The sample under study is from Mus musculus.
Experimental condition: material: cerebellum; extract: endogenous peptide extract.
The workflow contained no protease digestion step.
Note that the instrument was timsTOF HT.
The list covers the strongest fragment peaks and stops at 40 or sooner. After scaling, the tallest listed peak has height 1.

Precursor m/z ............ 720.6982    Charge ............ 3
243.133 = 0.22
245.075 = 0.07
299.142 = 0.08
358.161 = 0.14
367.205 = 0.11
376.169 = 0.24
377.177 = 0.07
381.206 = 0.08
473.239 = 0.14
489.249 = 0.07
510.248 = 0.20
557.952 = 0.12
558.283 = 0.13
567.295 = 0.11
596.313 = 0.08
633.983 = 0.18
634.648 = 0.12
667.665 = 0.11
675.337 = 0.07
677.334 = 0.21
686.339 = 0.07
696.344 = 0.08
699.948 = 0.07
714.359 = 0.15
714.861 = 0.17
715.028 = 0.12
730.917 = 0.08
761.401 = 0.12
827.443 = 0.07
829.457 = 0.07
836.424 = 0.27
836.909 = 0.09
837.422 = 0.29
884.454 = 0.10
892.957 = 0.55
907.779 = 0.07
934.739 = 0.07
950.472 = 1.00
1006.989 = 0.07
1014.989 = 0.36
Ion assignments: y3 +DEL 376.169, y4 +L 489.249, y16++ 836.909, b8 761.401, b8++ 381.206, b11++ +SGN 510.248, b15++ 714.359, b17++ +PF 836.424, b18++ +L 892.957, b19++ +D 950.472, b20++ +E 1014.989, y2-H2O 243.133, y3-H2O 358.161, b12-NH3++ 558.283, b18-NH3++ 884.454, precursor-NH3+++ 715.028, int. DE 245.075, int. PFLD 473.239, b15++ isotope 714.861
Best match: SGKKSMAASGNLGHTPFLDEL
Certainty: 90%
Elemental formula: C93H150N26O31S; Matched intensity: 66%; Backbone bonds with an ion: 8 of 20; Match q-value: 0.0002; Taxon: Mus musculus; Measured neutral mass: 2159.073 Da